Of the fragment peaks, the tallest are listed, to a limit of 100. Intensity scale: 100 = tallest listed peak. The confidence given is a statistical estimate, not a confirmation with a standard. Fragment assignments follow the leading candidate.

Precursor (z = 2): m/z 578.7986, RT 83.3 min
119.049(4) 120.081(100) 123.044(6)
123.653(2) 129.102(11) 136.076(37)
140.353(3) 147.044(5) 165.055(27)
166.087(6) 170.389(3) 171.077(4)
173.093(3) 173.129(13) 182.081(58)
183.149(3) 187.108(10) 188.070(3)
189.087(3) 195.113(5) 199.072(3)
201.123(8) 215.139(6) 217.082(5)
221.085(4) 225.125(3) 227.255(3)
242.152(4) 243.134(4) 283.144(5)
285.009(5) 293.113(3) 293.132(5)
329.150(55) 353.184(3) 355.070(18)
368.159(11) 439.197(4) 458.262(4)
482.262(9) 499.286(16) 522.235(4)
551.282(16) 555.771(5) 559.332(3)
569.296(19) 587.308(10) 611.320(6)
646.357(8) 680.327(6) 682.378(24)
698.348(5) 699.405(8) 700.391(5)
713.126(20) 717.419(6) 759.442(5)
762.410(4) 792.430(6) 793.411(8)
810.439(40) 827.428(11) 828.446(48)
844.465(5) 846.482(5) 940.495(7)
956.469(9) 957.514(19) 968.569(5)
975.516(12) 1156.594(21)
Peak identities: 182.081 is y1 +Y, 329.150 is y2 +F, 827.428 is y6, 217.082 is b2 +ES, 458.262 is b4 +IK, 587.308 is b5 +E, 700.391 is b6 +L, 828.446 is b7 +Q, 975.516 is b8 +F, 439.197 is y3-H2O, 199.072 is b2-H2O, 569.296 is b5-H2O, 682.378 is b6-H2O, 810.439 is b7-H2O, 957.514 is b8-H2O, 189.087 is a2, 1156.594 is precursor, 173.129 is SI-CO internal, 201.123 is SI internal, 215.139 is EL-CO internal, 225.125 is EL-H2O internal, 242.152 is LQ internal, 243.134 is EL internal, 499.286 is KELQ internal, 120.081 is immonium F, 136.076 is immonium Y
Best candidate: ESIKELQFY
ID confidence: 0.99
PTMs: none; Elemental formula: C54H81N11O17; Error: +1.3 ppm; Cleavages seen: 7 of 8; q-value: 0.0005; Species: Homo sapiens; Precursor neutral mass: 1155.583 Da; Residues the ladder does not order: E1-S2

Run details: The origin of the sample is Homo sapiens. Experimental condition: material: primary tumor tissue (colon); clinical group: colorectal adenocarcinoma; extract: HLA class I peptides (W6/32 immunoprecipitation). The peptides were analyzed without enzymatic digestion. What were the spectra measured on? Orbitrap Ascend.